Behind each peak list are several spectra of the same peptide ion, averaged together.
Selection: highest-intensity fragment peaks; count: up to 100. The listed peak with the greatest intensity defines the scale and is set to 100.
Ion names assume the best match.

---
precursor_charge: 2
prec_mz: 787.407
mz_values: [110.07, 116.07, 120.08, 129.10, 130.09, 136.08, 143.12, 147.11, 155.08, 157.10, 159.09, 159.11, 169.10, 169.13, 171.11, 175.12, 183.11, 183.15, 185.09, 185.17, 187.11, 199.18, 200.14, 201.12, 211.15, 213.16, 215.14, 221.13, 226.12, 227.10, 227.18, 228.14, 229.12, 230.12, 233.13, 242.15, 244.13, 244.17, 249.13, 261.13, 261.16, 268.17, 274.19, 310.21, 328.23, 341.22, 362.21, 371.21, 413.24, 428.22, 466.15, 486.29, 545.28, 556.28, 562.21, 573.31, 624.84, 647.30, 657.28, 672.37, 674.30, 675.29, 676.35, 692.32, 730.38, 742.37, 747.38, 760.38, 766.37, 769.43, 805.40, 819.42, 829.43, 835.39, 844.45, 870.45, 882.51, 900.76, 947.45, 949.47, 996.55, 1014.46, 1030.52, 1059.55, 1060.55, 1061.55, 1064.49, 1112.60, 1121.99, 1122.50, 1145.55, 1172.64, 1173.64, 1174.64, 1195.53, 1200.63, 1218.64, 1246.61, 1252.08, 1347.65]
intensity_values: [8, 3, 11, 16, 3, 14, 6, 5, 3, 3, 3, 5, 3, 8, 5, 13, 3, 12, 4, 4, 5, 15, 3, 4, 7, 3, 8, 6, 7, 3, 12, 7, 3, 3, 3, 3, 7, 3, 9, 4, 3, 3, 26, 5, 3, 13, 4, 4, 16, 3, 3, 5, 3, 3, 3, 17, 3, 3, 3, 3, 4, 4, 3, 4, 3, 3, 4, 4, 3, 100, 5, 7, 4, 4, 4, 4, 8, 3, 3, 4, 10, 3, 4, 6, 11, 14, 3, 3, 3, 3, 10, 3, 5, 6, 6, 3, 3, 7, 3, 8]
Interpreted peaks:
- y1, 175.12
- y2, 274.19
- y5, 573.31
- y6, 672.37
- y7, 769.43
- y8, 882.51
- y9, 996.55
- y10, 1145.55
- y11, 1246.61
- y12, 1347.65
- b2, 227.18
- b3, 328.23
- b6, 692.32
- b7, 805.40
- y3-H2O, 371.21
- y5-NH3, 556.28
- b3-H2O, 310.21
- b6-NH3, 675.29
- a2, 199.18
- TTC[+45.9877]N internal, 466.15
ID: LLTTC[+45.9877]NIPVPSDVR [99%]
Matched intensity: 39%; Bond coverage: 10 of 13; From protein: Phosphoglycerate kinase (pgk, P0A799); Taxon: Escherichia coli

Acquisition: The analysed material came from Escherichia coli. Precursors were fragmented using HCD.